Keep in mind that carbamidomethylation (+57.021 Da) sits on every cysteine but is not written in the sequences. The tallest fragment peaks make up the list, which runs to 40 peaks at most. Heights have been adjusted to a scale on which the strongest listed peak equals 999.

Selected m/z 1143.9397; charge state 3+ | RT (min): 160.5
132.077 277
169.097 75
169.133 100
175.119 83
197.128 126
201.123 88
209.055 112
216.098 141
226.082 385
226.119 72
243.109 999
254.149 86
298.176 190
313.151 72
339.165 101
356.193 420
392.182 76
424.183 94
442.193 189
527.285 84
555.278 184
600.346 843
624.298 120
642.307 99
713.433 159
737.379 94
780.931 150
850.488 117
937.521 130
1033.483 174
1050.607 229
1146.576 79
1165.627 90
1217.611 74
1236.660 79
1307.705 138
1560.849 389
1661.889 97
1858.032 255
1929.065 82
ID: NQLPAGSELSLYDIAPVTPGVAADLSHIPTQVR
ID confidence: fairly high, 90%
Modifications: none
Formula: C152H245N41O49
Calculated mass: 3428.7940 Da
Precursor mass error: +1.0 ppm
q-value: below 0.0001
Taxon: Proteus mirabilis
Fragment annotation: 175.119 [y1], 600.346 [y5], 713.433 [y6], 850.488 [y7], 937.521 [y8], 1050.607 [y9], 1165.627 [y10], 1236.660 [y11], 1307.705 [y12], 1560.849 [y15], 780.931 [y15(2+)], 1661.889 [y16], 1858.032 [y18], 1929.065 [y19], 243.109 [b2], 356.193 [b3], 226.082 [b2-17], 339.165 [b3-17], 169.097 [internal PA], 169.133 [internal PV-28], 197.128 [internal PV], 201.123 [internal LS], 216.098 [internal AGS], 226.119 [internal PAG], 254.149 [internal PGV], 298.176 [internal PVT], 313.151 [internal PAGS], 392.182 [internal LYD], 442.193 [internal PAGSE], 555.278 [internal PAGSEL]

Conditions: Species listed for the study: Candida albicans and Proteus mirabilis HI4320. Sample details: strain: HI4320; medium: KBM cell culture medium; treatment: none (unconditioned medium); time: 5 h. For digestion, trypsin was used. The mass spectrometer was Q Exactive HF.